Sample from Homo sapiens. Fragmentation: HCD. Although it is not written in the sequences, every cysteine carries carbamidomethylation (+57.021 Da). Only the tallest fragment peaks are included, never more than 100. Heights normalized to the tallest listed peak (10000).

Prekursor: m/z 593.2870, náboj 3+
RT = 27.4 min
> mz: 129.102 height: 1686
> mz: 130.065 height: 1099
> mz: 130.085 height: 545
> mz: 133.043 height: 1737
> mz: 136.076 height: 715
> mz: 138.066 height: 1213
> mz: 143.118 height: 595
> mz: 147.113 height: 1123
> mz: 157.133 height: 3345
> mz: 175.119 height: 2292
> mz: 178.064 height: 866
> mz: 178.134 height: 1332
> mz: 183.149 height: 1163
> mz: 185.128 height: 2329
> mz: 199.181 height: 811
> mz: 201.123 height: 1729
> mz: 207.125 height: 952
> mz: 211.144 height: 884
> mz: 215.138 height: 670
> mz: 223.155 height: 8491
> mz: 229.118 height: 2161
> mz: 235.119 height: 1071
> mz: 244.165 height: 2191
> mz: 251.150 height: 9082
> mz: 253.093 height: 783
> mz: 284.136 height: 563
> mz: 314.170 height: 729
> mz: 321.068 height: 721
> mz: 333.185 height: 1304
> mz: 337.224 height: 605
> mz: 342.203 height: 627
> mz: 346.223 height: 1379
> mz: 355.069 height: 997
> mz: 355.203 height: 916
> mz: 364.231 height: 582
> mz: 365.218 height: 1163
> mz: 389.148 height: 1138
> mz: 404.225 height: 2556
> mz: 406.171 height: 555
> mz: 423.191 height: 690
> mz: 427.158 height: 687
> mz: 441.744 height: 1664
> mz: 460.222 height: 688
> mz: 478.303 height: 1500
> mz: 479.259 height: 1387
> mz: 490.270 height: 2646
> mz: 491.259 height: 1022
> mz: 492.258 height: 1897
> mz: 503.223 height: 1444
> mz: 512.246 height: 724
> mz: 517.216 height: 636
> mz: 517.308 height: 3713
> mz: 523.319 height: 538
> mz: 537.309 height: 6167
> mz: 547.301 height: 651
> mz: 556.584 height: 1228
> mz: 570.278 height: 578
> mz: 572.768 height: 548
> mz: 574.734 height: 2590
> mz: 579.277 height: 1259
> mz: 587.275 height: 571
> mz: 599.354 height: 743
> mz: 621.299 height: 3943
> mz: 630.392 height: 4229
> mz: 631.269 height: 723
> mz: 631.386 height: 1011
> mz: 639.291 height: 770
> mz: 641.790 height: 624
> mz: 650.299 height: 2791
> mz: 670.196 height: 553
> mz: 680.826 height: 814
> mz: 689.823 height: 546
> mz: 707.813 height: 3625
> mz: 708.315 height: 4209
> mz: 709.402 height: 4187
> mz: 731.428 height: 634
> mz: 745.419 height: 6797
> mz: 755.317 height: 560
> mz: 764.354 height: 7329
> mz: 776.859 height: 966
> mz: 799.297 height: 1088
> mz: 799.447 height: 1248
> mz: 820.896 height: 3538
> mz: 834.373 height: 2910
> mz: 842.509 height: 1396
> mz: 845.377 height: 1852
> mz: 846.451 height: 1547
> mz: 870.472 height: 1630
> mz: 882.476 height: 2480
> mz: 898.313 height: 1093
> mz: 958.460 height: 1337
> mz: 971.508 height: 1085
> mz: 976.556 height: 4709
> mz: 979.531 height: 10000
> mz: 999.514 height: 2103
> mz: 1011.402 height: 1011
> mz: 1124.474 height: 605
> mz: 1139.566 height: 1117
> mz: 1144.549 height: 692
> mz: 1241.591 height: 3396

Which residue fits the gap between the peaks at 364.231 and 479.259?
The match is aspartate (D): gap 115.028, residue mass 115.027.

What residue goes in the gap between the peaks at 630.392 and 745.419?
The step is 115.027; aspartate (D) has residue mass 115.027 and matches it.

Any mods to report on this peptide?
None to report.

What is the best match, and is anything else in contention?
  HLLDCCPHDILAGTR 0.99

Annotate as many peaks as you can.
133.043: immonium C(cam)
157.133: LA-CO internal
175.119: y1
185.128: LA internal
207.125: PH-CO internal
223.155: a2
235.119: PH internal
251.150: b2
253.093: HD internal
321.068: CC internal
333.185: y3
342.203: LLD internal
346.223: b3-H2O
364.231: b3
389.148: LDC internal
404.225: y4
441.744: y8 2+
479.259: b4
490.270: y9 2+
517.216: b8 2+
517.308: y5
570.278: y10 2+
574.734: b9 2+
587.275: p-H2O 3+
630.392: y6
631.269: b10 2+
639.291: b5
641.790: y11-NH3 2+
650.299: y11 2+
707.813: y12 2+
745.419: y7
764.354: y13 2+
820.896: y14 2+
882.476: y8
979.531: y9
1139.566: y10
Looks chimeric with: IDSSHPWLHECMIR, charge 3, m/z 594.28; its peaks: b2 229.118, y4 579.277, y5 708.315, y6 845.377, y7 958.460, y9 1241.591